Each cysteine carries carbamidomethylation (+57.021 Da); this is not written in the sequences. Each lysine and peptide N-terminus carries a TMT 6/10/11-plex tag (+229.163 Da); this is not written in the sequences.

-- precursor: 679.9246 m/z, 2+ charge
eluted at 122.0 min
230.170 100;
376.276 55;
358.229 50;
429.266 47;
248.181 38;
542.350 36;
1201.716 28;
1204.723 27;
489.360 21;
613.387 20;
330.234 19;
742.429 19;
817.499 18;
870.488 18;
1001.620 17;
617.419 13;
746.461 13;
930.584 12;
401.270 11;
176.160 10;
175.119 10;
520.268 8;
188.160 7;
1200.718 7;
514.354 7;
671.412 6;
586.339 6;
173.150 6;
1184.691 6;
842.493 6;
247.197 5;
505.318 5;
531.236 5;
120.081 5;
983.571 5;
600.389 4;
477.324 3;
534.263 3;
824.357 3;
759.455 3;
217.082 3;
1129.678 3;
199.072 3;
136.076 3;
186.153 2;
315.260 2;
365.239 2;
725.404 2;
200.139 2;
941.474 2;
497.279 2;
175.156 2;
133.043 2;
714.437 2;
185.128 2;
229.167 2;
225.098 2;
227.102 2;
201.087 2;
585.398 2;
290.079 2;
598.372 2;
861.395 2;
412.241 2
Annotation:
ion	m/z
y1	376.276
y2	489.360
y3	617.419
y4	746.461
y5	817.499
y6	930.584
y7	1001.620
b1	358.229
b2	429.266
b3	542.350
b4	613.387
b5	742.429
b6	870.488
b7	983.571
y3-NH3	600.389
b2-NH3	412.241
b5-NH3	725.404
a1	330.234
a2	401.270
a3	514.354
a5	714.437
a6	842.493
prec-NH3²⁺	671.412
internal-AL	185.128
internal-AE	201.087
whole tag	230.170
Candidate sequences:
  QALAEQLK (99%)
Chemical formula: C55[13C]8H109N13[15N]2O17
Theoretical neutral mass: 1357.8335 Da
Precursor error: +0.8 ppm
Explained intensity: 69%
Cleavages seen: 7 of 7
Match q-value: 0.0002
Organism: Homo sapiens
Precursor neutral mass: 1357.835 Da
Order not fixed by the main ion series: none

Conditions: Sample source (organism): Homo sapiens. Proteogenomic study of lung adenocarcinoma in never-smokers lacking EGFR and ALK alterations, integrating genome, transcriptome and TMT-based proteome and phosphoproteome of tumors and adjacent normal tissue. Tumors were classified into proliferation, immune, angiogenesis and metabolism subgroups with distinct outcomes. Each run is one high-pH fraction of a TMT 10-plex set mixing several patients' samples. Sample details: material: lung tissue; clinical group: never-smoker lung adenocarcinoma without EGFR or ALK alteration; extract: tryptic peptides, high-pH reversed-phase fraction, global proteome; fraction: 1. Digested with trypsin. Precursors were fragmented using HCD; instrument: Q Exactive.